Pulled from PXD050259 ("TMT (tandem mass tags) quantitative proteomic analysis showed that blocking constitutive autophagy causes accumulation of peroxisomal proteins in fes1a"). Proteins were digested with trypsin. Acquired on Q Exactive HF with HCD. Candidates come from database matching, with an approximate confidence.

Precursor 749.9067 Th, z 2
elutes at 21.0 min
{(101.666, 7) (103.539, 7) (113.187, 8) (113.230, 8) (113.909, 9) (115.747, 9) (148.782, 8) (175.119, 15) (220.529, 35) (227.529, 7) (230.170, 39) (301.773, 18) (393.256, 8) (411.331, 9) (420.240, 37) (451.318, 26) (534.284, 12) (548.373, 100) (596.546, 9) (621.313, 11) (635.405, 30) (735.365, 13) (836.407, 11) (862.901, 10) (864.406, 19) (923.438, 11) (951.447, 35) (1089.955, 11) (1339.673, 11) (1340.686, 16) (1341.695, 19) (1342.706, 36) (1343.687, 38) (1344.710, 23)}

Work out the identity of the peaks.
m/z 451.32: y1 +K[TMTpro]
m/z 548.37: y2 +P
m/z 635.41: y3 +S
m/z 420.24: b1 +[TMTpro]-D
m/z 534.28: b2 +N
m/z 621.31: b3 +S
m/z 735.37: b4 +N
m/z 864.41: b5 +E
m/z 951.45: b6 +S
m/z 836.41: a5
m/z 923.44: a6

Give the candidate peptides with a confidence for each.
[TMTpro]-DNSNESPK[TMTpro] (0.99)

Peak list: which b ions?
b1, b2, b3, b4, b5 and b6.

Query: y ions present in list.
y1, y2 and y3.

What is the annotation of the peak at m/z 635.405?
m/z 635.405 = y3; the last 3 residues (SPK), charge 1+.

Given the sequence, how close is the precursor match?
The expected m/z is 749.9033, making the error +4.5 ppm.